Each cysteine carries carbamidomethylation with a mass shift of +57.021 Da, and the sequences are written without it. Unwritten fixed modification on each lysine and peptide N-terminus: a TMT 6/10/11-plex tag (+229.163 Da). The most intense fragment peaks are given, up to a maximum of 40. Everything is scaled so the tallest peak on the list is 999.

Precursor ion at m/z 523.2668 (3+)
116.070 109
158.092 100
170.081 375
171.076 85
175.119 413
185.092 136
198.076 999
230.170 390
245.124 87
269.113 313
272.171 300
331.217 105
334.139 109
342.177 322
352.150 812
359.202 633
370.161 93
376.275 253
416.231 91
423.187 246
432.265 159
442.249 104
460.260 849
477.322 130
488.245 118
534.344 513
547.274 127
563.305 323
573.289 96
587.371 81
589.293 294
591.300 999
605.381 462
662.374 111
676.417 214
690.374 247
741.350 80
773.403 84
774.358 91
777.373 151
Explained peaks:
175.119,y1 +R
359.202,y3 +PS
488.245,y4 +E
589.293,y5 +T
777.373,y7 +ST
460.260,b2 +ET
591.300,b3 +M
690.374,b4 +V
158.092,y1-17
245.124,y2-17
342.177,y3-17
442.249,b2-18
573.289,b3-18
773.403,b5-18
331.217,a1
432.265,a2
563.305,a3
662.374,a4
185.092,PS internal
230.170,intact tag
Top candidate: ETMVTSTTEPSR [high]
Mass error: +1.5 ppm
Share of listed intensity explained: 51%
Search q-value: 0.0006
Protein: Glucosidase 2 subunit beta (PRKCSH, P14314)
Taxon: Homo sapiens

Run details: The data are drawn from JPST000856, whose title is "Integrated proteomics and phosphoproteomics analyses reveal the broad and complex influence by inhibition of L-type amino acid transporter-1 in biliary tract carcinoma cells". This sample is of Homo sapiens origin. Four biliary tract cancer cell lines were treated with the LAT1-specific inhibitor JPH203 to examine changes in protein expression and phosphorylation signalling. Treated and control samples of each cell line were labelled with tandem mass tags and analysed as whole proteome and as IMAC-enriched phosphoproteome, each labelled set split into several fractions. Sample details: strain: KKU-100; material: biliary tract cancer cells; extract: whole proteome. Digest: trypsin. Acquisition was done on Q Exactive.